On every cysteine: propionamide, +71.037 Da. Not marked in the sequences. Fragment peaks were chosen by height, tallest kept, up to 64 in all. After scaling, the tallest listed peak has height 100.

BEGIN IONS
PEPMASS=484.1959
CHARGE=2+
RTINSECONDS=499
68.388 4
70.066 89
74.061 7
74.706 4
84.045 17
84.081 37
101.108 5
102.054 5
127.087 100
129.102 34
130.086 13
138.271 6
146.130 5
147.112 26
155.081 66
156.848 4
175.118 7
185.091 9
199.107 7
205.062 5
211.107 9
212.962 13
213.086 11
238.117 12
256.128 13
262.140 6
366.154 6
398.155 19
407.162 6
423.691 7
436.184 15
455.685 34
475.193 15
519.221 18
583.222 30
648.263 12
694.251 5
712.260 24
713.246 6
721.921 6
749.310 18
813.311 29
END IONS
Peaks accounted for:
ion	m/z
y1	147.112
y2	262.140
y3	436.184
y4	583.222
y5	712.260
y6	813.311
y6++	407.162
y7++	455.685
b2	155.081
b3	256.128
y1-H2O	129.102
y1-NH3	130.086
y4-CH4SO	519.221
y5-CH4SO	648.263
y5-H2O	694.251
y6-CH4SO	749.310
y6-H2O++	398.155
b3-H2O	238.117
a2	127.087
parent-H2O++	475.193
int PT	199.107
immonium P	70.066
immonium T	74.061
immonium E-H2O	84.045
immonium K-NH3	84.081
immonium K	101.108
immonium E	102.054
Leading candidate: GPTEM[Oxidation]CDK
Reliability: 0.99
Modified residues: oxidation on M5; Mass error: -1.5 ppm; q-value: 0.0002; From protein: UPF0729 protein C18orf32 homolog (Q3ZC78)

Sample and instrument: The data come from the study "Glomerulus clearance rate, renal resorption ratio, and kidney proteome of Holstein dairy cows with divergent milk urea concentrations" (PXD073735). The sample was sourced from Bos taurus. The sample: strain: German Holstein; material: kidney cortex and medulla; medium: total mixed ration, 15% crude protein. Protein cleavage by trypsin. Data acquired on Q Exactive HF.